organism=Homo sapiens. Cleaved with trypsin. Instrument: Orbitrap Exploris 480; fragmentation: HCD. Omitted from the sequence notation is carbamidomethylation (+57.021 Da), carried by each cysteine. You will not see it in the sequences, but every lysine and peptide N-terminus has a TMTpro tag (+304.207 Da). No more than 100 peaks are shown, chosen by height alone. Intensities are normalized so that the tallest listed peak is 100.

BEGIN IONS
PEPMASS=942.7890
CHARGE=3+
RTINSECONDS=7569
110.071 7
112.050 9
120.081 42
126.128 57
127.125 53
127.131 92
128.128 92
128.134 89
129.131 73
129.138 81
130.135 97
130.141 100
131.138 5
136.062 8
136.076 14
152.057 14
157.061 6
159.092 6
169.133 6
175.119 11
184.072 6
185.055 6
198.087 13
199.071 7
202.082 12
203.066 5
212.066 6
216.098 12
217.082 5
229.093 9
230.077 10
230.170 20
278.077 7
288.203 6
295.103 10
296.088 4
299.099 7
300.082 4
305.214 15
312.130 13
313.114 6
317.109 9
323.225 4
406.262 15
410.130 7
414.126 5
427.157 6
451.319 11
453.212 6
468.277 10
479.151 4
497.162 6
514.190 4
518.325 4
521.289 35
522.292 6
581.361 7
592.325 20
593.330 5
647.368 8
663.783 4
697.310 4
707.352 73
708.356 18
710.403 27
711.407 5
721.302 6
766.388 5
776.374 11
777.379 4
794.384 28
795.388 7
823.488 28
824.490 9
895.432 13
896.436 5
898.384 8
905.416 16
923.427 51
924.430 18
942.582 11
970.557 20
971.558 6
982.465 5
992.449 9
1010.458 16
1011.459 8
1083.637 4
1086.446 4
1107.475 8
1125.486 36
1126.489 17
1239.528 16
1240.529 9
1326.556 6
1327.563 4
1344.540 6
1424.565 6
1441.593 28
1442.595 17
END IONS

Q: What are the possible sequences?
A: YIELFLNSTPGGGSGMGGSGMGGYGR
Confidence: 99%
Also possible: n/a

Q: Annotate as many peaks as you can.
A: [(120.081, "immonium F"), (126.128, "reporter ion"), (127.125, "reporter ion"), (127.131, "reporter ion"), (128.128, "reporter ion"), (128.134, "reporter ion"), (129.131, "reporter ion"), (129.138, "reporter ion"), (130.135, "reporter ion"), (130.141, "reporter ion"), (131.138, "reporter ion"), (136.076, "immonium Y"), (175.119, "y(1)"), (184.072, "internal GGS-H2O"), (202.082, "internal GGS"), (305.214, "intact tag"), (312.130, "y(6)-NH3++"), (468.277, "b(1)"), (581.361, "b(2)"), (697.310, "y(7)"), (710.403, "b(3)"), (711.407, "b(3) isotope"), (721.302, "y(17)++"), (823.488, "b(4)"), (824.490, "b(4) isotope"), (898.384, "y(10)"), (970.557, "b(5)"), (971.558, "b(5) isotope"), (1083.637, "b(6)"), (1086.446, "y(12)"), (1344.540, "y(16)"), (1424.565, "y(17)-NH3"), (1441.593, "y(17)"), (1442.595, "y(17) isotope")]

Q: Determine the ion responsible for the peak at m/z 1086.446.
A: For m/z 1086.446, the assignment is y(12): the last 12 residues (GMGGSGMGGYGR), charge 1+.

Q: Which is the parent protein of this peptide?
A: Heterogeneous nuclear ribonucleoprotein H3 (HNRNPH3, P31942), residues 262 to 287.